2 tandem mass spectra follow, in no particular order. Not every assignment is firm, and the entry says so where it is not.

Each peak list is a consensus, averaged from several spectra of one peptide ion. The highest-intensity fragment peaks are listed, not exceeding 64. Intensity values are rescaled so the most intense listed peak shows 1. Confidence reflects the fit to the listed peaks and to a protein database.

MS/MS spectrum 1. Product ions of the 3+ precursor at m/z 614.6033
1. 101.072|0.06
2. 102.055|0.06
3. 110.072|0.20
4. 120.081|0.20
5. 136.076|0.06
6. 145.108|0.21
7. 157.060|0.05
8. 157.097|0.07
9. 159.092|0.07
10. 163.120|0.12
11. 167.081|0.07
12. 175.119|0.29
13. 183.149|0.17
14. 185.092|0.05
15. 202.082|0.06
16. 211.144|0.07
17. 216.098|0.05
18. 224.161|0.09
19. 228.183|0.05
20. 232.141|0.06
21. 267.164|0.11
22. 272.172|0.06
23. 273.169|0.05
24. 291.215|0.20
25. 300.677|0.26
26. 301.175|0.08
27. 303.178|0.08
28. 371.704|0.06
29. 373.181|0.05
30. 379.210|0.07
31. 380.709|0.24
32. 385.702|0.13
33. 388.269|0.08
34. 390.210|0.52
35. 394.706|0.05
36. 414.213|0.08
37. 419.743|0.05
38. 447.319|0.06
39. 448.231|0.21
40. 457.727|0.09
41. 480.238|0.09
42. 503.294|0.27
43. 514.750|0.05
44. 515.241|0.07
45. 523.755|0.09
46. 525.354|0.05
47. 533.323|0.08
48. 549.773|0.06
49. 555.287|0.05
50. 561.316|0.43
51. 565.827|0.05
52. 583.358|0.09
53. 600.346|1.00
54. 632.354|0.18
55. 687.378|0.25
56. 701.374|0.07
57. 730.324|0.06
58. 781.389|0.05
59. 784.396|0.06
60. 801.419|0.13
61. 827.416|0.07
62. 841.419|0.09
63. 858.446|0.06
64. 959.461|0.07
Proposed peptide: [+144.1021]-SFS[+79.9663]LAS[+79.9663]SGNSPISQR (confidence 55%) or [+144.1021]-SFS[+79.9663]LASS[+79.9663]GNSPISQR (confidence 45%)
Peak assignments for the leading candidate:
mz,ion
101.072,imm Q
120.081,imm F
145.108,tag ion
157.097,internal SP-CO
167.081,internal SP-H2O
175.119,y1
183.149,internal PI-CO
185.092,internal SP
202.082,internal NS
211.144,internal PI
216.098,internal SQ
232.141,b1
300.677,y5^2
301.175,y5^2+i
303.178,y2
373.181,y3-NH3
379.210,b2
390.210,y3
448.231,b3-H3PO4
503.294,y4
561.316,b4-H3PO4
600.346,y5
632.354,b5-H3PO4
687.378,y6
730.324,b5
784.396,y7-NH3
801.419,y7
841.419,y8-NH3
858.446,y8

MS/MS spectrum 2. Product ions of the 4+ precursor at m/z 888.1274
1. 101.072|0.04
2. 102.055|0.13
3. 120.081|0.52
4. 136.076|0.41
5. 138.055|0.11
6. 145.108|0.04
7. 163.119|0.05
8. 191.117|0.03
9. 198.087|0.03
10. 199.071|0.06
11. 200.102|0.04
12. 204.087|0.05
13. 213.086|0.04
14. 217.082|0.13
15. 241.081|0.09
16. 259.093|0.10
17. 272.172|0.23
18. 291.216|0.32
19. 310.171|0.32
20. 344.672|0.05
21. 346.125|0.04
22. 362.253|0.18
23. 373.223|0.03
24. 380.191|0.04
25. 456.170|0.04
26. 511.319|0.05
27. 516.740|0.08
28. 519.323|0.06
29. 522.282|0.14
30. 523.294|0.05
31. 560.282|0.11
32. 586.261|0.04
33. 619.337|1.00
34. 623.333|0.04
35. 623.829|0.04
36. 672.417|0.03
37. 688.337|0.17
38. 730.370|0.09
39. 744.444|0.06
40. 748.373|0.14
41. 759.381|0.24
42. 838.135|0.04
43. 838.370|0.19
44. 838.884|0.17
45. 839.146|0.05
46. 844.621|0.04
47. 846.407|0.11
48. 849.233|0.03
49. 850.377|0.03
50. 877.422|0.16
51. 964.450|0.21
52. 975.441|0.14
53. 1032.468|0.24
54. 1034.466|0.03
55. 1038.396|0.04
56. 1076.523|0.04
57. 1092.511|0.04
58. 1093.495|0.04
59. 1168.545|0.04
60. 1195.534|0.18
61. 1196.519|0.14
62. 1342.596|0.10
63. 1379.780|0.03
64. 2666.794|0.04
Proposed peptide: [+144.1021]-EGTQQASEGYFSQS[+79.9663]QEEEFAQSEEPC[+57.0215]AK[+144.1021] (confidence 55%) or [+144.1021]-EGTQQASEGYFS[+79.9663]QSQEEEFAQSEEPC[+57.0215]AK[+144.1021] (confidence 45%)
Peak assignments for the leading candidate:
mz,ion
101.072,imm Q
102.055,imm E
120.081,imm F
136.076,imm Y
145.108,tag ion
199.071,internal SE-H2O
200.102,internal QA
217.082,internal SE
241.081,internal EE-H2O
259.093,internal EE
291.216,y1
310.171,y4^2
346.125,internal SEE
362.253,y2
522.282,y3
523.294,y3+i
560.282,b4
619.337,y4
688.337,b5
730.370,y5-H2O
748.373,y5
759.381,b6
846.407,b7
877.422,y6
964.450,y7
975.441,b8
1032.468,b9
1092.511,y8
1195.534,b10
1196.519,b10+i
1342.596,b11

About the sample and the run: Sample organism: Mus musculus. Fragmentation | HCD.